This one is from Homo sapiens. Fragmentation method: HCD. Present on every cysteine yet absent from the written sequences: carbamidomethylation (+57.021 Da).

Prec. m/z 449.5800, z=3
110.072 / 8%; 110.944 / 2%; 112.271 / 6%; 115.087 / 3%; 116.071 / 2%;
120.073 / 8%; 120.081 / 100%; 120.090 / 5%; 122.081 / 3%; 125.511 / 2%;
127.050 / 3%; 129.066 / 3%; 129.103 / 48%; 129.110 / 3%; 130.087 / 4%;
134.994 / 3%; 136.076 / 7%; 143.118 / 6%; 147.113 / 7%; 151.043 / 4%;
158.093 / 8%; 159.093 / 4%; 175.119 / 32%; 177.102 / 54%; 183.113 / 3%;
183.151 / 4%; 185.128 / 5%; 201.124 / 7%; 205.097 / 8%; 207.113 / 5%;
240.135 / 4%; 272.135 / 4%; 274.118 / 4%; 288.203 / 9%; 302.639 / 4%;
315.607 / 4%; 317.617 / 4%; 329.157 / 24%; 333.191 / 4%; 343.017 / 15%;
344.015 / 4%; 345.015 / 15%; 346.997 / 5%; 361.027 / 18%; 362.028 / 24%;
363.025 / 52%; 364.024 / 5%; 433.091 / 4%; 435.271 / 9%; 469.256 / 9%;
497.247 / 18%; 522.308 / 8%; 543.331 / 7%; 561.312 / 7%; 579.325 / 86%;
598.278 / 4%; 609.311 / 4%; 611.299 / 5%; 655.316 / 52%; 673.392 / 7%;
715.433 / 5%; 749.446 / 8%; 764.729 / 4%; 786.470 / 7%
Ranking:
1. RDGPATGLGSFLR, 0.99
Calculated mass: 1345.7102 Da
Protein's organism: Homo sapiens
Order taken from the database: R1-D2, P4-A5, T6-G7
Fragment annotation: 120.081 [F immonium], 158.093 [y1-NH3], 175.119 [y1], 205.097 [b4-NH3++], 272.135 [b2], 288.203 [y2], 329.157 [b3], 435.271 [y3], 469.256 [a5], 497.247 [b5], 522.308 [y4], 561.312 [y5-H2O], 579.325 [y5], 655.316 [b7]